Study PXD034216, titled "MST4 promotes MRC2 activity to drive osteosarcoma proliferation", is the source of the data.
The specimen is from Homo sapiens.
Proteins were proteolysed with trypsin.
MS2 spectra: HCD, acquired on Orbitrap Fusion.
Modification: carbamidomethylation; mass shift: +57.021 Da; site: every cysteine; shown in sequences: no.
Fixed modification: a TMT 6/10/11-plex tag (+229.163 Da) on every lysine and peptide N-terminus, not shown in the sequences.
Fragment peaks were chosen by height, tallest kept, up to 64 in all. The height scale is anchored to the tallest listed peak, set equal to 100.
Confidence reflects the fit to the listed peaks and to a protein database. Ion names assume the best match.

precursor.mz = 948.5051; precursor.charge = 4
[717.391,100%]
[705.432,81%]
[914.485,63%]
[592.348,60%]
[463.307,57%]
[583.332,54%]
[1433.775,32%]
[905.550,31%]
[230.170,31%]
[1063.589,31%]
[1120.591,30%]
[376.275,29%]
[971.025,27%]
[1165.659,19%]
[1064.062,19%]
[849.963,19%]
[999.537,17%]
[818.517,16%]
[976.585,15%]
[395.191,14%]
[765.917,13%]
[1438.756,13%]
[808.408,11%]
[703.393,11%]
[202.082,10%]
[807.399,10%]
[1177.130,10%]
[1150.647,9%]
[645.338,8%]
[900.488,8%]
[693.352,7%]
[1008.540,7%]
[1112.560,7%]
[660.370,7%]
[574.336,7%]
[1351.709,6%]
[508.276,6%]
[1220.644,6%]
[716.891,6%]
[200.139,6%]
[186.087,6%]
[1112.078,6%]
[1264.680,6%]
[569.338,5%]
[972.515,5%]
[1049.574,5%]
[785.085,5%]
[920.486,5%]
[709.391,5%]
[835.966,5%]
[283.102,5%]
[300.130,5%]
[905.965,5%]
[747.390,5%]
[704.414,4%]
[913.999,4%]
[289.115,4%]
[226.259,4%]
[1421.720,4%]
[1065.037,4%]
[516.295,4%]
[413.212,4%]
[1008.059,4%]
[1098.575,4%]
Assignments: 376.275 y(1) +K; 463.307 y(2) +S; 592.348 y(3) +E; 705.432 y(4) +L; 818.517 y(5) +I; 905.550 y(6) +S; 976.585 y(7) +A; 1150.647 y(9) +SS; 1438.756 y(12) +SSN; 516.295 b(3) +TGQ; 645.338 b(4) +E; 808.408 b(5) +Y; 1165.659 b(6) +K; 583.332 b(6)^2+; 660.370 b(8)^2+ +PG; 1433.775 b(9) +N; 717.391 b(9)^2+; 765.917 b(10)^2+ +P; 849.963 b(12)^2+ +PA; 914.485 b(13)^2+ +E; 971.025 b(14)^2+ +I; 999.537 b(15)^2+ +G; 1120.591 b(17)^2+ +QN; 1177.130 b(18)^2+ +I; 1220.644 b(19)^2+ +S; 574.336 y(3)-H2O; 1421.720 y(12)-NH3; 905.965 b(13)-NH3^2+; 1112.078 b(17)-NH3^2+; 186.087 int. GQ; 202.082 int. SN; 289.115 int. SSN; 300.130 int. GQN; 395.191 int. PPAE; 413.212 int. IGQN; 508.276 int. PPAEI; 230.170 cleaved tag
Peptide candidates:
* TGQEYKPGNPPAEIGQNISSNSSASILESK 0.99
Modified residues: only the fixed ones
Formula: C155[13C]12H271N40[15N]3O56
Calculated mass: 3789.9993 Da
Mass error: -2.1 ppm
Explained intensity: 81%
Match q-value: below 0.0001
Protein match: Bifunctional glutamate/proline--tRNA ligase (EPRS1, P07814)
Location: 795-824
Order not shown by the fragments: T1-Q3, P7-G8, P11-A12, Q16-N17, S20-N21